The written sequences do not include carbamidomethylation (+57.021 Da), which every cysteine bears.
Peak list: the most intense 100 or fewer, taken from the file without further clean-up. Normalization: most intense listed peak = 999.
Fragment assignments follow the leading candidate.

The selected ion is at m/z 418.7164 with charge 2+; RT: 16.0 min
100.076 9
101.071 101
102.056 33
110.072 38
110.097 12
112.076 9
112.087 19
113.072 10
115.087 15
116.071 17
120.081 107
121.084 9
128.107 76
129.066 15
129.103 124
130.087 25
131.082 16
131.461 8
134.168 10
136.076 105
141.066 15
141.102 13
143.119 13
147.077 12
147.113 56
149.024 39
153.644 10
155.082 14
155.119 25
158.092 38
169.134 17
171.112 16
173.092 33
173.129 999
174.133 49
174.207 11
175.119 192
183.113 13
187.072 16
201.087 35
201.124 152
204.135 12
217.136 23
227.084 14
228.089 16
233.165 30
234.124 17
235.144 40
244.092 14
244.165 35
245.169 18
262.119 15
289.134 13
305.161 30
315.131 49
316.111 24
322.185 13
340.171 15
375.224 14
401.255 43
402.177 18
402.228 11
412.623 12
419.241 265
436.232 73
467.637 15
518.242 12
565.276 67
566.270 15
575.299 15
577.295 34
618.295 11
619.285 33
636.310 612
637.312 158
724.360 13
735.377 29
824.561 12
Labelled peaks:
175.119 → y1
322.185 → y2
436.232 → y3
565.276 → y4
636.310 → y5
735.377 → y6
201.124 → b2
158.092 → y1-NH3
305.161 → y2-NH3
618.295 → y5-H2O
619.285 → y5-NH3
183.113 → b2-H2O
173.129 → a2
244.165 → a3
143.119 → int VA-CO
171.112 → int VA
173.092 → int AE-CO
201.087 → int AE
234.124 → int NF-CO
244.092 → int EN
262.119 → int NF
315.131 → int AEN
102.056 → imm E
112.087 → imm R-NH3
120.081 → imm F
121.084 → imm F isotope
174.133 → a2 isotope
637.312 → y5 isotope
Best hit: TVAENFR, probability 0.99
Molecular formula: C36H57N11O12 | Calculated mass: 835.4188 Da | Mass error: -0.7 ppm | Intensity explained: 66% | Cleavages seen: 6 of 6 | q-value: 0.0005 | Measured neutral mass: 835.418 Da | Order not fixed by the main ion series: none

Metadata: Protease: trypsin. Acquired on Q Exactive HF with HCD.